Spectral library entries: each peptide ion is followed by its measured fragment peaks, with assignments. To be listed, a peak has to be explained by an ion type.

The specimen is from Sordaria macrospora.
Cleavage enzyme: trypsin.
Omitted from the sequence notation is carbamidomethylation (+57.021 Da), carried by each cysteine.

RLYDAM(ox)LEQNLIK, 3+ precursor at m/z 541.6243
-----
129.102 | 102 (y1-H2O)
130.086 | 124 (y1-NH3)
136.076 | 50 (immonium Y)
147.113 | 190 (y1)
215.139 | 45 (int(LE-CO))
243.109 | 46 (int(QN))
243.134 | 39 (int(LE))
260.197 | 86 (y2)
354.140 | 82 (int(EQN-H2O))
356.193 | 64 (int(QNL))
372.151 | 34 (int(EQN))
373.280 | 48 (y3)
383.679 | 45 (b6++)
433.258 | 37 (b3)
485.235 | 63 (int(LEQN))
487.324 | 64 (y4)
520.290 | 74 (a4)
548.282 | 608 (b4)
591.326 | 30 (a5)
615.383 | 170 (y5)
619.320 | 999 (b5)
702.360 | 114 (b6-CH4SO)
726.415 | 110 (y6-H2O)
744.425 | 328 (y6)
748.343 | 36 (b6-H2O)
766.355 | 471 (b6)
851.446 | 46 (a7)
857.510 | 319 (y7)
879.438 | 87 (b7)
1008.483 | 47 (b8)
1186.586 | 185 (b10-CH4SO)
-----
Confidence: confident, 99%

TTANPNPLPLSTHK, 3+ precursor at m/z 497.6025
-----
110.070 | 24 (immonium H)
129.102 | 17 (y1-H2O)
130.086 | 82 (y1-NH3)
147.113 | 13 (y1)
175.107 | 82 (a2)
183.148 | 97 (int(PL-CO))
184.108 | 22 (y3-H2O++)
185.092 | 49 (b2-H2O)
186.087 | 17 (int(AN))
203.102 | 83 (b2)
211.143 | 34 (int(PL))
212.102 | 205 (int(NP))
239.114 | 18 (int(TH))
256.129 | 41 (b3-H2O)
266.161 | 41 (y2-H2O)
284.171 | 72 (y2)
326.146 | 36 (int(NPN))
332.692 | 12 (y6-H2O++)
370.170 | 14 (b4-H2O)
385.219 | 20 (y3)
388.181 | 126 (b4)
454.240 | 16 (y4-H2O)
467.223 | 12 (b5-H2O)
468.208 | 14 (b5-NH3)
472.251 | 80 (y4)
485.234 | 35 (b5)
536.281 | 73 (int(PLSTH))
552.312 | 22 (y10++)
581.265 | 61 (b6-H2O)
582.250 | 85 (b6-NH3)
585.331 | 36 (y5)
599.277 | 418 (b6)
664.376 | 98 (y6-H2O)
679.305 | 18 (b7-NH3)
682.387 | 999 (y6)
696.330 | 45 (b7)
892.522 | 216 (y8)
1103.626 | 12 (y10)
-----
Confidence: confident, 99%

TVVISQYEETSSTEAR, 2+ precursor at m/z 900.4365
-----
173.128 | 279 (a2)
175.119 | 48 (y1)
183.113 | 11 (b2-H2O)
185.164 | 96 (int(VI-CO))
199.144 | 13 (int(VV))
201.123 | 594 (b2)
213.160 | 61 (int(VI))
216.097 | 51 (int(SQ))
246.156 | 91 (y2)
282.180 | 32 (b3-H2O)
300.191 | 594 (b3)
311.169 | 20 (int(ISQ-H2O))
329.181 | 23 (int(ISQ))
375.199 | 23 (y3)
379.161 | 23 (int(SQY))
385.281 | 30 (a4)
395.268 | 11 (b4-H2O)
413.276 | 65 (b4)
428.252 | 15 (int(VISQ))
476.248 | 32 (y4)
482.297 | 20 (b5-H2O)
500.312 | 27 (b5)
563.278 | 74 (y5)
610.361 | 17 (b6-H2O)
641.778 | 15 (y11-H2O++)
650.310 | 137 (y6)
751.356 | 214 (y7)
773.414 | 16 (b7-H2O)
862.384 | 27 (y8-H2O)
880.401 | 244 (y8)
991.431 | 47 (y9-H2O)
1009.442 | 440 (y9)
1154.495 | 34 (y10-H2O)
1172.506 | 624 (y10)
1282.555 | 63 (y11-H2O)
1283.541 | 78 (y11-NH3)
1300.560 | 253 (y11)
1369.586 | 74 (y12-H2O)
1370.572 | 49 (y12-NH3)
1387.586 | 999 (y12)
1482.682 | 23 (y13-H2O)
1483.663 | 19 (y13-NH3)
1500.683 | 300 (y13)
1599.749 | 147 (y14)
-----
Confidence: confident, 99%